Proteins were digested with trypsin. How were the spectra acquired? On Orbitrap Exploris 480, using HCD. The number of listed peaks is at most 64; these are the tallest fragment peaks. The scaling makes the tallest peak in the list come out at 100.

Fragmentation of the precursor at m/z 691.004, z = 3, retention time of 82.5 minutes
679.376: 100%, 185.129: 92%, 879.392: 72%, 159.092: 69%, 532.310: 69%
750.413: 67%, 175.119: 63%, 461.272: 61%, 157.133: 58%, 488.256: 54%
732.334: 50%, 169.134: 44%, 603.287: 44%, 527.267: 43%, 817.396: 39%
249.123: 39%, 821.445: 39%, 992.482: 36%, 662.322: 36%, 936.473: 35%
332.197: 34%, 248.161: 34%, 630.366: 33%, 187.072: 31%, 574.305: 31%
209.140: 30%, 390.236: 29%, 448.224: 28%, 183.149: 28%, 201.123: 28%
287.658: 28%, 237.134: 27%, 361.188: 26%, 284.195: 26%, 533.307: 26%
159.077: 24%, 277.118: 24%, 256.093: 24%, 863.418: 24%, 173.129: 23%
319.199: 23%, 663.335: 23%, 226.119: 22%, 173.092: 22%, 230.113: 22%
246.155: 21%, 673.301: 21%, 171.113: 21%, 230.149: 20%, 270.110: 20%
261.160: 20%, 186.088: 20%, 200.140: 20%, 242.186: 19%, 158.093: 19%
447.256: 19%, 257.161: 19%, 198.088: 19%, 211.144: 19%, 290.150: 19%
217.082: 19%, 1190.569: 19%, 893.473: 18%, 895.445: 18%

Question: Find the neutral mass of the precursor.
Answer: M = (m/z − 1.00728) × 3 = 2069.990 Da.

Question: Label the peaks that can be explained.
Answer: 157.133 = a2, 185.129 = b2, 230.149 = y2-H2O, 248.161 = y2, 284.195 = b3, 290.150 = AAF internal, 319.199 = y3, 361.188 = AAFA internal, 390.236 = y4, 447.256 = b4, 461.272 = y5, 532.310 = y6, 663.335 = b6, 679.376 = y7, 750.413 = y8, 821.445 = y9, 863.418 = b8, 936.473 = y10, 1190.569 = y14-H2O

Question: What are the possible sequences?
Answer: LAVYDTAEGGGTDAAFAAAATK
Conf.: 99%
Alternative assignments: nothing close

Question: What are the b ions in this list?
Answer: b2, b3, b4, b6 and b8.

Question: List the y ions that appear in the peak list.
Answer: y2, y3, y4, y5, y6, y7, y8, y9 and y10.

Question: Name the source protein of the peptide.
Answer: Carboxypeptidase G2 (CPDG2) (Rmet_0024, Q1LSG6), residues 369 to 390.